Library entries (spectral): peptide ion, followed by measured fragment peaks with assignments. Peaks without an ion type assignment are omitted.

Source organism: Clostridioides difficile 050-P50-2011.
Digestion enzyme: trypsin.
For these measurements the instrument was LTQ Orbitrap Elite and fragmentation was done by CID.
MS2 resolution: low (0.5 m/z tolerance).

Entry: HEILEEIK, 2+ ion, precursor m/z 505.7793
[147.12:33] <y1>;
[239.09:61] <a2>;
[242.20:65] <y2-H2O>;
[249.10:162] <b2-H2O>;
[260.17:483] <y2>;
[267.07:357] <b2>;
[362.18:118] <b3-H2O>;
[371.24:74] <y3-H2O>;
[380.12:168] <b3>;
[389.23:71] <y3>;
[493.31:129] <b4>;
[494.31:46] <b4 M+1>;
[496.89:267] <precursor-H2O++>;
[518.38:55] <y4>;
[622.38:151] <b5>;
[623.44:43] <b5 M+1>;
[631.35:251] <y5>;
[632.39:64] <y5 M+1>;
[733.39:67] <b6-H2O>;
[744.49:815] <y6>;
[745.47:259] <y6 M+1>;
[751.40:1000] <b6>;
[752.39:341] <b6 M+1>;
[855.51:42] <y7-H2O>;
[864.44:248] <b7>;
[865.46:93] <b7 M+1>;
[873.56:501] <y7>;
[874.52:240] <y7 M+1>
Conf.: 99%

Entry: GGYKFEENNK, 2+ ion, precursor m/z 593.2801
[278.17:41] <b3>;
[358.29:42] <y3-NH3>;
[375.24:168] <y3>;
[388.29:87] <b4-H2O>;
[406.18:107] <b4>;
[454.81:302] <y7++>;
[486.34:96] <y4-H2O>;
[504.35:167] <y4>;
[505.25:57] <y4 M+1>;
[535.27:105] <b5-H2O>;
[536.47:224] <y8++>;
[553.35:223] <b5>;
[554.41:79] <b5 M+1>;
[564.95:107] <y9++>;
[584.04:301] <precursor-H2O++>;
[633.42:206] <y5>;
[634.36:84] <y5 M+1>;
[682.35:182] <b6>;
[683.45:76] <b6 M+1>;
[763.36:76] <y6-NH3>;
[780.39:1000] <y6>;
[781.47:281] <y6 M+1>;
[811.40:233] <b7>;
[812.38:113] <b7 M+1>;
[908.48:149] <y7>;
[909.53:73] <y7 M+1>;
[925.52:67] <b8>;
[926.60:42] <b8 M+1>;
[1022.54:46] <b9-NH3>;
[1039.48:68] <b9>
Conf.: 99%

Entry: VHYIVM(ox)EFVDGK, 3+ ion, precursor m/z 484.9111
[204.11:116] <y2>;
[283.23:96] <y5++>;
[319.23:169] <y3>;
[380.36:887] <b6++>;
[418.23:671] <y4>;
[419.32:190] <y4 M+1>;
[421.36:1000] <y7++>;
[444.93:586] <b7++>;
[513.30:387] <b4>;
[514.39:101] <b4 M+1>;
[518.37:388] <b8++>;
[565.35:491] <y5>;
[566.40:191] <y5 M+1>;
[612.42:781] <b5>;
[613.53:228] <b5 M+1>;
[616.45:100] <b10-H2O++>;
[625.54:200] <b10++>;
[694.40:959] <y6>;
[695.51:251] <y6 M+1>;
[841.47:181] <y7>;
[888.52:123] <b7>
Conf.: 99%

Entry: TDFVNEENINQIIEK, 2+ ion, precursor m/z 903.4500
[276.16:73] <y2>;
[364.14:201] <b3>;
[389.25:348] <y3>;
[463.15:157] <b4>;
[502.41:220] <y4>;
[577.43:95] <b5>;
[613.35:80] <y5-NH3>;
[630.45:128] <y5>;
[689.43:123] <b6-NH3>;
[706.29:214] <b6>;
[722.14:92] <y12++>;
[727.48:69] <y6-NH3>;
[744.45:1000] <y6>;
[745.49:266] <y6 M+1>;
[817.37:132] <b7-H2O>;
[818.44:148] <b7-NH3>;
[835.53:161] <b7>;
[836.38:78] <b7 M+1>;
[857.61:264] <y7>;
[858.48:85] <y7 M+1>;
[949.35:130] <b8>;
[971.58:629] <y8>;
[972.59:190] <y8 M+1>;
[1045.55:111] <b9-NH3>;
[1062.52:421] <b9>;
[1063.48:145] <b9 M+1>;
[1100.62:703] <y9>;
[1101.65:249] <y9 M+1>;
[1229.73:352] <y10>;
[1230.81:201] <y10 M+1>;
[1304.74:168] <b11>;
[1305.68:98] <b11 M+1>;
[1326.73:82] <y11-NH3>;
[1327.79:73] <y11-NH3 M+1>;
[1343.77:783] <y11>;
[1344.74:369] <y11 M+1>;
[1399.70:73] <b12-H2O>;
[1400.72:131] <b12-NH3>;
[1417.78:373] <b12>;
[1418.78:179] <b12 M+1>;
[1442.91:145] <y12>;
[1513.87:97] <b13-NH3>;
[1530.83:153] <b13>;
[1531.79:101] <b13 M+1>
Conf.: 99%